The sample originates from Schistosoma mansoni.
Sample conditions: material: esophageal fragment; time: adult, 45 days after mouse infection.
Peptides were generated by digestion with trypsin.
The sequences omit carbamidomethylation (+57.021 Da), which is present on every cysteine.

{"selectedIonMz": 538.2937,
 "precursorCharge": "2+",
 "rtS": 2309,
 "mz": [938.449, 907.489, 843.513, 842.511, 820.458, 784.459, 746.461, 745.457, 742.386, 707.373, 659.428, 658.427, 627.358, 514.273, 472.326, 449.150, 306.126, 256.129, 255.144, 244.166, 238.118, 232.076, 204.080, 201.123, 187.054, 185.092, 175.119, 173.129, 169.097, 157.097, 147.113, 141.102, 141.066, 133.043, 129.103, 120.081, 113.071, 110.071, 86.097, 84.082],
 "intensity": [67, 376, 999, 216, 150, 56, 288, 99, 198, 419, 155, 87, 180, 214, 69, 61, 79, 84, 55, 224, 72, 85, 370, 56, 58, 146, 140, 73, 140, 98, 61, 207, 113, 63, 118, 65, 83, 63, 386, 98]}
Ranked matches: {"APSISFTQPK": "99%"}
Modifications: none
Molecular formula: C49H78N12O15
Theoretical neutral mass: 1074.5710 Da
Precursor mass error: +1.8 ppm
Bonds covered: 5 of 9
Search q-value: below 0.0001
Order taken from the database: A1-P2, S5-Q8
What each peak is:
y6 707.37
L/I immonium 86.10
y8 907.49
y2 244.17
a2 141.10
y7 820.46
b2 169.10
y1-H2O 129.10
K-NH3 immonium 84.08
b3 256.13
b3-H2O 238.12
F immonium 120.08
y1 147.11
Probably co-isolated: M(ox)WDIGGQPR, charge 2, m/z 538.25; its peaks: y1 175.12, b3 449.15, y5 514.27, y6 627.36, y7 742.39